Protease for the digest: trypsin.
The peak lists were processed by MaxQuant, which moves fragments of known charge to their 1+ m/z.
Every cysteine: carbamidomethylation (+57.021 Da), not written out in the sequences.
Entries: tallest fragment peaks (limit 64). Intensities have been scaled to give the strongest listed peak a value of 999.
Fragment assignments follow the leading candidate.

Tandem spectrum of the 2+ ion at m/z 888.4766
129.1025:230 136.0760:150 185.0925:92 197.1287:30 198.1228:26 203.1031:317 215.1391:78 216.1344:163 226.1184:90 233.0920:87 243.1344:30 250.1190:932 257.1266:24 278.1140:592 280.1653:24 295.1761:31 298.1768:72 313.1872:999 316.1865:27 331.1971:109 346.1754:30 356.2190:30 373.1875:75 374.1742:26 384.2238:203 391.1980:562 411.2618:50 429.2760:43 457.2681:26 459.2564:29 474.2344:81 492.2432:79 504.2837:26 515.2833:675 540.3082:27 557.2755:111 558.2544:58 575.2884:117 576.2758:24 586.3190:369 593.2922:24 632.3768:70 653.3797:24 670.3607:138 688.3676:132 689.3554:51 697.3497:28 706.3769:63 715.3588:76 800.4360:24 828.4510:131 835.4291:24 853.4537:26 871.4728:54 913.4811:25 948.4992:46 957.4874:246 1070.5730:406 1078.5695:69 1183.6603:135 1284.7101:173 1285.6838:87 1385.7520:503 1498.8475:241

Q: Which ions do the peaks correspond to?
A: 203.1031 [y2] | 331.1971 [y3] | 515.2833 [y5] | 586.3190 [y6] | 715.3588 [y7] | 828.4510 [y8] | 957.4874 [y9] | 1070.5730 [y10] | 1183.6603 [y11] | 1284.7101 [y12] | 1385.7520 [y13] | 1498.8475 [y14] | 278.1140 [b2] | 391.1980 [b3] | 492.2432 [b4] | 593.2922 [b5] | 706.3769 [b6] | 948.4992 [b8] | 185.0925 [y2-H2O] | 313.1872 [y3-H2O] | 697.3497 [y7-H2O] | 373.1875 [b3-H2O] | 374.1742 [b3-NH3] | 474.2344 [b4-H2O] | 575.2884 [b5-H2O] | 688.3676 [b6-H2O] | 689.3554 [b6-NH3] | 250.1190 [a2] | 197.1287 [int IT-H2O] | 198.1228 [int SK-H2O] | 215.1391 [int IT] | 216.1344 [int SK] | 243.1344 [int LE] | 298.1768 [int ITT-H2O] | 316.1865 [int ITT] | 356.2190 [int LLE] | 384.2238 [int APSK] | 457.2681 [int TLLE] | 136.0760 [imm. Y]

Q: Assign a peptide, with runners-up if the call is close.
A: NYITTLLELEAPSKPS
Confidence: 99%
Other possibilities: none